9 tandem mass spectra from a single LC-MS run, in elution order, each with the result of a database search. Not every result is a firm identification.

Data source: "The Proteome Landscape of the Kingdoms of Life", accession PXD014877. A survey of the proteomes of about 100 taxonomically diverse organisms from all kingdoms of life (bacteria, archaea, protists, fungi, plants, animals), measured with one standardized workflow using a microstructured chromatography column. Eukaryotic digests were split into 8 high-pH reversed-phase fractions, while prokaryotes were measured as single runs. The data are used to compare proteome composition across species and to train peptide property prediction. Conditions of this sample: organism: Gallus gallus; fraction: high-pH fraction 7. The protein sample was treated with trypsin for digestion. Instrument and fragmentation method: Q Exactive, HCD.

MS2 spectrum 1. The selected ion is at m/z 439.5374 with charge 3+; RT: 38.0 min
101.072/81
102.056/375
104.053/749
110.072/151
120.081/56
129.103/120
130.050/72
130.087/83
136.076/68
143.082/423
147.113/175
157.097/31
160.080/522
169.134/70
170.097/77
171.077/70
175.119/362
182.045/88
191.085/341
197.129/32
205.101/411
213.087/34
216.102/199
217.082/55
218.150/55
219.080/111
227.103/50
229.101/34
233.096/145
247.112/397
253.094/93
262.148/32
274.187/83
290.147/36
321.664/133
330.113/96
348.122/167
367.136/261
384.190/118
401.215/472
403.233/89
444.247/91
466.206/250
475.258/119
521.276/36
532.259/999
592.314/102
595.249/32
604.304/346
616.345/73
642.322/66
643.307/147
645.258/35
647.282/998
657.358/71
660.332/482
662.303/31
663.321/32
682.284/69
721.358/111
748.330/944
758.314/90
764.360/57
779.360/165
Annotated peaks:
| m/z | ion |
|---|---|
| 102.056 | imm E |
| 104.053 | imm M |
| 110.072 | imm H |
| 129.103 | y_1-18 |
| 130.087 | y_1-17 |
| 147.113 | y_1 |
| 253.094 | b_2 |
| 330.113 | int EAM[+15.9949]-18 |
| 348.122 | int EAM[+15.9949] |
| 367.136 | b_3 |
| 466.206 | b_4 |
| 521.276 | y_4 |
| 532.259 | y_9^2 |
| 592.314 | y_5 |
| 595.249 | b_5 |
| 657.358 | y_6-64 |
| 721.358 | y_6 |
Proposed peptide: HDNVEEAM[+15.9949]NLK selected as M+1
Reliability: 0.99
Calculated monoisotopic mass: 1314.5874 Da
Matched intensity: 31%

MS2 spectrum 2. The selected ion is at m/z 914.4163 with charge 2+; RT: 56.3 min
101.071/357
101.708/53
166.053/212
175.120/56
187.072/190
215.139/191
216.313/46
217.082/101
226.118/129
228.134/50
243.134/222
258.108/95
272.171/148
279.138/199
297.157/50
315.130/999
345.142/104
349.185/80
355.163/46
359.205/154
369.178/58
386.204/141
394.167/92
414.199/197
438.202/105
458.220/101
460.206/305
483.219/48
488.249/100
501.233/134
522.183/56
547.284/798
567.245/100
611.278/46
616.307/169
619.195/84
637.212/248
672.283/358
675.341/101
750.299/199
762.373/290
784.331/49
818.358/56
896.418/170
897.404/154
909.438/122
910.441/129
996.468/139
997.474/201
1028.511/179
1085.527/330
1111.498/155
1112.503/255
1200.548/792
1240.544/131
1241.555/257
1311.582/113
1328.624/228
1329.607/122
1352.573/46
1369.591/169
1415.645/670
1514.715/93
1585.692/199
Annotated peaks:
| m/z | ion |
|---|---|
| 101.071 | imm Q |
| 175.120 | y_1 |
| 215.139 | a_2 |
| 243.134 | b_2 |
| 349.185 | y_3 |
| 547.284 | y_5 |
| 675.341 | y_6 |
| 762.373 | y_7 |
| 784.331 | y_14-17^2 |
| 909.438 | y_8 |
| 910.441 | y_8+i |
| 996.468 | y_9 |
| 997.474 | y_9+i |
| 1111.498 | y_10 |
| 1112.503 | y_10+i |
| 1240.544 | y_11 |
| 1241.555 | y_11+i |
Proposed peptide: IESEQEDSFSQPTSSR selected as M+1
Reliability: 0.60
Alternative assignments: IESEQ[+0.9840]EDSFSQPTSSR, 0.25; IESQEEDSFSQPTSSR selected as M+1, 0.05

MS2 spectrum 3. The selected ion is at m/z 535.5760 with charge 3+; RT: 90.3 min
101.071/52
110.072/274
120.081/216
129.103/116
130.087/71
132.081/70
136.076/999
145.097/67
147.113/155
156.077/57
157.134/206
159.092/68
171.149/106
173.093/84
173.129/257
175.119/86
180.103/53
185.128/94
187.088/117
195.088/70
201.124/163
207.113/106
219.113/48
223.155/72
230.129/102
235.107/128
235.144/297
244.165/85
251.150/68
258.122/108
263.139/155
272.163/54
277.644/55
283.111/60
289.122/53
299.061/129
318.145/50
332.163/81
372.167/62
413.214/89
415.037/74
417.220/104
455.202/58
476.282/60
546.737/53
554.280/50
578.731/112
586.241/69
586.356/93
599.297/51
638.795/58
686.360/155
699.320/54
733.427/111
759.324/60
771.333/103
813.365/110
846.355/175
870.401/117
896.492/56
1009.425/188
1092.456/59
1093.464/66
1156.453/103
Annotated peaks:
| m/z | ion |
|---|---|
| 110.072 | imm H |
| 129.103 | y_1-18 |
| 130.087 | y_1-17 |
| 136.076 | imm Y |
| 147.113 | y_1 |
| 159.092 | imm W |
| 207.113 | y_3^2 |
| 235.144 | a_2 |
| 263.139 | b_2 |
| 332.163 | int AIM[+15.9949] |
| 413.214 | y_3 |
| 578.731 | y_8^2 |
| 599.297 | y_4 |
| 759.324 | y_5 |
| 846.355 | y_6 |
| 1009.425 | y_7 |
| 1092.456 | y_8-64 |
| 1093.464 | y_8-64+i |
| 1156.453 | y_8 |
Proposed peptide: VYAIM[+15.9949]YSC[+57.0215]WHEK selected as M+2
Reliability: 0.99
Calculated monoisotopic mass: 1601.7007 Da
Matched intensity: 44%

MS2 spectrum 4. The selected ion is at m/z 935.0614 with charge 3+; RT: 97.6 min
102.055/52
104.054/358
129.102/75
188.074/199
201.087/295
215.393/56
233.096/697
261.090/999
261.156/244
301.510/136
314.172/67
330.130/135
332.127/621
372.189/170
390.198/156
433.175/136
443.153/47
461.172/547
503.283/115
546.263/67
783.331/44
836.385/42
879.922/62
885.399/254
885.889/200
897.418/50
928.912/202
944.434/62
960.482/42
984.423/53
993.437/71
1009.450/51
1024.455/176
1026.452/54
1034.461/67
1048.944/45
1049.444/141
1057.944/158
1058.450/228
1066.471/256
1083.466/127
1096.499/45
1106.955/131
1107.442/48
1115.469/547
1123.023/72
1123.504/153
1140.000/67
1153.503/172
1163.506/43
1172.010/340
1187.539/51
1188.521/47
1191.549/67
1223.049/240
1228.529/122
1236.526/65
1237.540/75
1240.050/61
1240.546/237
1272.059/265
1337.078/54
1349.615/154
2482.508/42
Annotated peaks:
| m/z | ion |
|---|---|
| 102.055 | imm E |
| 104.054 | imm M |
| 129.102 | y_1-18 |
| 201.087 | int EA |
| 233.096 | a_2 |
| 261.090 | b_2 |
| 261.156 | y_2 |
| 314.172 | int AEI |
| 330.130 | int EAE |
| 332.127 | b_3 |
| 372.189 | y_3-18 |
| 390.198 | y_3 |
| 433.175 | a_4 |
| 443.153 | b_4-18 |
| 461.172 | b_4 |
| 503.283 | y_4 |
| 879.922 | y_16-98^2 |
| 885.399 | y_15^2 |
| 928.912 | y_16^2 |
| 944.434 | y_17-98^2 |
| 984.423 | y_17-18^2 |
| 993.437 | y_17^2 |
| 1024.455 | y_9 |
| 1048.944 | y_18-18^2 |
| 1049.444 | y_18-17^2 |
| 1057.944 | y_18^2 |
| 1058.450 | y_18^2+i |
| 1066.471 | y_19-98^2 |
| 1083.466 | y_19-64^2 |
| 1106.955 | y_19-17^2 |
| 1115.469 | y_19^2 |
| 1123.023 | y_20-98^2 |
| 1153.503 | y_10 |
| 1163.506 | y_20-17^2 |
| 1172.010 | y_20^2 |
| 1187.539 | y_21-98^2 |
| 1236.526 | y_21^2 |
| 1240.050 | y_22-64^2 |
| 1272.059 | y_22^2 |
| 1349.615 | y_12 |
Proposed peptide: MEAEIDEESPRS[+79.9663]PVESSAM[+15.9949]EIENK
Reliability: 0.85
Alternative assignments: MEAEIDEES[+79.9663]PRSPVESSAM[+15.9949]EIENK, 0.10
Too few site-determining ions to place the modification firmly.
Calculated monoisotopic mass: 2802.1613 Da
Matched intensity: 79%

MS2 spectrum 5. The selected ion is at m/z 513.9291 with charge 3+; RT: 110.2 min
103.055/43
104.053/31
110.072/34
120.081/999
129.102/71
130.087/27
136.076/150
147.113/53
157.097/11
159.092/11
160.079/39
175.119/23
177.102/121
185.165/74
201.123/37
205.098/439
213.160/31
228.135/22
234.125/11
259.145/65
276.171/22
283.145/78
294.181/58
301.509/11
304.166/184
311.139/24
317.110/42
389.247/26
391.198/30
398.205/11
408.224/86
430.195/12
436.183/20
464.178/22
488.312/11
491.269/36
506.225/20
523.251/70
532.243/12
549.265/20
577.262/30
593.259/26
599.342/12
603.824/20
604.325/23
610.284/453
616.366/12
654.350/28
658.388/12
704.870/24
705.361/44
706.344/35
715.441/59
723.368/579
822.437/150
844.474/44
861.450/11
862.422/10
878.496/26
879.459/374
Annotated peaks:
| m/z | ion |
|---|---|
| 104.053 | imm M |
| 110.072 | imm H |
| 159.092 | imm W |
| 175.119 | y_1 |
| 205.098 | a_2 |
| 491.269 | y_7^2 |
| 506.225 | b_9^2 |
| 603.824 | y_10^2 |
| 604.325 | y_10^2+i |
| 654.350 | y_11^2 |
| 658.388 | y_5 |
| 704.870 | y_12^2 |
| 844.474 | y_6 |
Proposed peptide: MTTGPAHWELLQR
Reliability: 0.80

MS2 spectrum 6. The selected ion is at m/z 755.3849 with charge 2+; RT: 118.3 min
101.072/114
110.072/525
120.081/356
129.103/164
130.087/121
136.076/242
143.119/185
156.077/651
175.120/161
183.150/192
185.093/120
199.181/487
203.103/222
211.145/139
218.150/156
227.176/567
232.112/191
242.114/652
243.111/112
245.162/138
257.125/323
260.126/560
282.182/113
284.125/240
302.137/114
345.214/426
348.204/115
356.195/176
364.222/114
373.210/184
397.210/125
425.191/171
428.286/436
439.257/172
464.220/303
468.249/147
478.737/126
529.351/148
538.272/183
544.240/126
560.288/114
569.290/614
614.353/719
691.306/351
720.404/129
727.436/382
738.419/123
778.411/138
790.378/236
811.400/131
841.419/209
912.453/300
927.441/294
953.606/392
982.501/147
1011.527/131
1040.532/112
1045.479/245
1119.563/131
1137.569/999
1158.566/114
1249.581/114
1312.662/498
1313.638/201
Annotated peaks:
| m/z | ion |
|---|---|
| 110.072 | imm H |
| 120.081 | imm F |
| 156.077 | y_1 |
| 183.150 | int IP-28 |
| 185.093 | b_2-18 |
| 203.103 | b_2 |
| 211.145 | int IP |
| 242.114 | b_3-18 |
| 257.125 | y_2 |
| 260.126 | b_3 |
| 345.214 | a_4 |
| 348.204 | int PIH |
| 373.210 | b_4 |
| 464.220 | y_8^2 |
| 544.240 | y_5 |
| 560.288 | y_10-18^2 |
| 569.290 | y_10^2 |
| 691.306 | y_6 |
| 720.404 | b_7 |
| 790.378 | y_7 |
| 927.441 | y_8 |
| 1040.532 | y_9 |
| 1119.563 | y_10-18 |
| 1137.569 | y_10 |
Proposed peptide: TTGIPIHVFGTETH
Reliability: 0.99
Calculated monoisotopic mass: 1508.7623 Da
Matched intensity: 47%
Peptide ends: one end was not made by the enzyme

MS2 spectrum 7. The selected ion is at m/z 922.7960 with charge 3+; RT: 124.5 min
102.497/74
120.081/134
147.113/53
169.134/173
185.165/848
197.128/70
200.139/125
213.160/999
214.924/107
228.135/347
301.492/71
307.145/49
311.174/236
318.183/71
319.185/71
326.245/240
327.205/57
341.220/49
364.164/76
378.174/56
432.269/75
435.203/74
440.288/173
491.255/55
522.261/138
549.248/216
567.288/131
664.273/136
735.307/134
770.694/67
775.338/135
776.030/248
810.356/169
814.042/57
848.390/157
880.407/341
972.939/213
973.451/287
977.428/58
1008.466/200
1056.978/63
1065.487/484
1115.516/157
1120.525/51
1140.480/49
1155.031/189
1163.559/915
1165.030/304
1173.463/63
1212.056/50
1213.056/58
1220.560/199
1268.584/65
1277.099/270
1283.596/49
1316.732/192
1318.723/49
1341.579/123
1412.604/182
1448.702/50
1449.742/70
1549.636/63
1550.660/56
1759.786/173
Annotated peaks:
| m/z | ion |
|---|---|
| 147.113 | y_1 |
| 169.134 | int PV-28 |
| 185.165 | a_2 |
| 197.128 | int PV |
| 200.139 | int LN-28 |
| 213.160 | b_2 |
| 228.135 | int LN |
| 307.145 | y_2 |
| 326.245 | b_3 |
| 341.220 | int ILN |
| 364.164 | y_3 |
| 435.203 | y_4 |
| 440.288 | b_4 |
| 549.248 | y_5 |
| 567.288 | int PVNAGQ |
| 664.273 | y_6 |
| 735.307 | y_7 |
| 775.338 | y_14^2 |
| 848.390 | y_8 |
| 880.407 | y_16^2 |
| 972.939 | y_18^2 |
| 977.428 | y_9 |
| 1008.466 | y_19^2 |
| 1056.978 | y_20-17^2 |
| 1065.487 | y_20^2 |
| 1140.480 | y_10 |
| 1155.031 | y_22-17^2 |
| 1163.559 | y_22^2 |
| 1212.056 | y_23-17^2 |
| 1220.560 | y_23^2 |
| 1268.584 | y_24-17^2 |
| 1277.099 | y_24^2 |
| 1341.579 | y_12 |
| 1412.604 | y_13 |
| 1759.786 | y_16 |
Proposed peptide: VILNPVNAGQPLHASNYELADNAGC[+57.0215]K selected as M+1
Reliability: 0.99
Calculated monoisotopic mass: 2764.3603 Da
Matched intensity: 71%

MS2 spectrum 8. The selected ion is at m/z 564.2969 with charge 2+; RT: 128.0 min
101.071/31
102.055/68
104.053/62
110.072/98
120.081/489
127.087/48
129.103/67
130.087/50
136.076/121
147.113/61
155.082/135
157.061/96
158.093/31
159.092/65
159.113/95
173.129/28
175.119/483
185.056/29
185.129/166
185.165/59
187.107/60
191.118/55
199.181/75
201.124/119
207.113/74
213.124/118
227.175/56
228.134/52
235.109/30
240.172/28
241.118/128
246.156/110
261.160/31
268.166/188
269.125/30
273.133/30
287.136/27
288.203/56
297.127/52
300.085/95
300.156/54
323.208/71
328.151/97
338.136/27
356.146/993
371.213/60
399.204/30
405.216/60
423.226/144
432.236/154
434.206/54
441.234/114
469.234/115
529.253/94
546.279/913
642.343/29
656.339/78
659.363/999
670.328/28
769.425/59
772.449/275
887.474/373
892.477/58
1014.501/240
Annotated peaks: none made
Proposed peptide: no peptide assigned

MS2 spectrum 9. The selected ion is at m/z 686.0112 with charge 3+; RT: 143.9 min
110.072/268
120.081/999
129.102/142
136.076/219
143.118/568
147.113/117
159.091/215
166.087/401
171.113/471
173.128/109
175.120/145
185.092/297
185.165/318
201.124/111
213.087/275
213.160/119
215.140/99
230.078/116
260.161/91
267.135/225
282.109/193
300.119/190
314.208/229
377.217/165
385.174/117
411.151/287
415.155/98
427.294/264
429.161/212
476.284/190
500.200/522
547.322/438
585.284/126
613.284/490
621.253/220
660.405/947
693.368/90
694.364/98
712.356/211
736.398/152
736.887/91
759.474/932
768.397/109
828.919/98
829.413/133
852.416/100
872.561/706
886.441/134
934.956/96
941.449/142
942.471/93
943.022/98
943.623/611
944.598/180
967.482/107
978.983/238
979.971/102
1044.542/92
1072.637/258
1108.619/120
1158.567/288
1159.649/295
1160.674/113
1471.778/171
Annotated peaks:
| m/z | ion |
|---|---|
| 110.072 | imm H |
| 120.081 | imm F |
| 143.118 | a_2 |
| 166.087 | y_1 |
| 171.113 | b_2 |
| 267.135 | y_2 |
| 415.155 | int ANDN |
| 736.398 | y_13^2 |
| 768.397 | y_7 |
| 828.919 | y_15^2 |
| 829.413 | y_15^2+i |
| 886.441 | y_16^2 |
| 934.956 | y_17-17^2 |
| 978.983 | y_18^2 |
| 1108.619 | y_10 |
| 1471.778 | y_13 |
Proposed peptide: VANDNAPEHALRPGFLSTF
Reliability: 0.99
Calculated monoisotopic mass: 2055.0174 Da
Matched intensity: 27%
Peptide ends: one end was not made by the enzyme